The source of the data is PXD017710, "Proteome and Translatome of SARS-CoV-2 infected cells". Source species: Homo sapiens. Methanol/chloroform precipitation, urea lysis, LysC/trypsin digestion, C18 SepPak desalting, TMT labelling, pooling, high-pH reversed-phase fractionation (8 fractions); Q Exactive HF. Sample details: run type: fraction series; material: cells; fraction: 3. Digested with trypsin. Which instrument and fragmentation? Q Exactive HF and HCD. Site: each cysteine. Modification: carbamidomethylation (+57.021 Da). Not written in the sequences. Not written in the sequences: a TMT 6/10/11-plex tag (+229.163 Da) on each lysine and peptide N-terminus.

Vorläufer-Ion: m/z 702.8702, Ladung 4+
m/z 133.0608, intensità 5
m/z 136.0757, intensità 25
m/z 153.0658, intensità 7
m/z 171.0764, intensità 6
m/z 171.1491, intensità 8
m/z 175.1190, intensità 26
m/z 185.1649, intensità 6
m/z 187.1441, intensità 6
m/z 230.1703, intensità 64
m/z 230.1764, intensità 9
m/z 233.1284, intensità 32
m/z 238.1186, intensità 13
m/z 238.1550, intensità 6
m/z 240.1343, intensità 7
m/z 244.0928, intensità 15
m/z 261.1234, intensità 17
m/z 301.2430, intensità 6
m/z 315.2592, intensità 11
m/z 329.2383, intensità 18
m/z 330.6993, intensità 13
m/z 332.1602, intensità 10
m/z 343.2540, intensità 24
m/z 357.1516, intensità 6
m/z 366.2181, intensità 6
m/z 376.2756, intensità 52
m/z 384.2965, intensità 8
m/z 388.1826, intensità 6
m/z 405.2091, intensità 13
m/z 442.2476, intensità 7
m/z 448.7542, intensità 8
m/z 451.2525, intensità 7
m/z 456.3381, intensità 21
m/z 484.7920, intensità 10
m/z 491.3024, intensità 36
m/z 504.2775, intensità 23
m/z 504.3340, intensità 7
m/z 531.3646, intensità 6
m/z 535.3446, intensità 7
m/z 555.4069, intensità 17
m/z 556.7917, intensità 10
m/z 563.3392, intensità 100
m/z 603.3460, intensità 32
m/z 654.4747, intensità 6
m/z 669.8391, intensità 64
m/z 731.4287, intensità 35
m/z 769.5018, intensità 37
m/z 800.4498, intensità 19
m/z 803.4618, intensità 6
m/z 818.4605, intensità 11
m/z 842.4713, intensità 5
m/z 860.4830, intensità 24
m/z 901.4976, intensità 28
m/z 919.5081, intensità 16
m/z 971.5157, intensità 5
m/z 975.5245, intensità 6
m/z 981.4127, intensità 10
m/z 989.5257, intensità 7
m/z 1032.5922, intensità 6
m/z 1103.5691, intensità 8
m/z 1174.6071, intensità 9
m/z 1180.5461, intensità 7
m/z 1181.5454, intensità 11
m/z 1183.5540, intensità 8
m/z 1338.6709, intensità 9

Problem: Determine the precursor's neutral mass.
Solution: First m/z − 1.00728, then × 4: 2807.452 Da.

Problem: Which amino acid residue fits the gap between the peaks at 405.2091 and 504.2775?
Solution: gap=99.0684; residue=valine (V); residue mass=99.0684

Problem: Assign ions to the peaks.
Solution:
136.0757,Y immonium
175.1190,y1
230.1703,intact tag
233.1284,internal PY-CO
240.1343,internal APA
244.0928,internal DQ
261.1234,internal PY
301.2430,a1
329.2383,b1
332.1602,internal YAP
388.1826,y3-NH3
405.2091,y3
504.2775,y4
535.3446,a3
563.3392,b3
603.3460,y5
731.4287,b5
800.4498,b6-H2O
803.4618,y7
818.4605,b6
842.4713,y8-H2O
860.4830,y8
901.4976,b7-H2O
919.5081,b7
971.5157,y9-H2O
989.5257,y9
1032.5922,b8
1103.5691,y10
1174.6071,y11

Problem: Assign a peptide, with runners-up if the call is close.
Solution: VYAPASTLVDQPYANEGTVVVTER
ID confidence: confident
Competing matches: none found

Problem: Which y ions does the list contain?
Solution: y1, y3, y4, y5, y7, y8, y9, y10 and y11.

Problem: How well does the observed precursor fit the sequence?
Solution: Theoretical m/z = 702.8709, thus error = -1.0 ppm.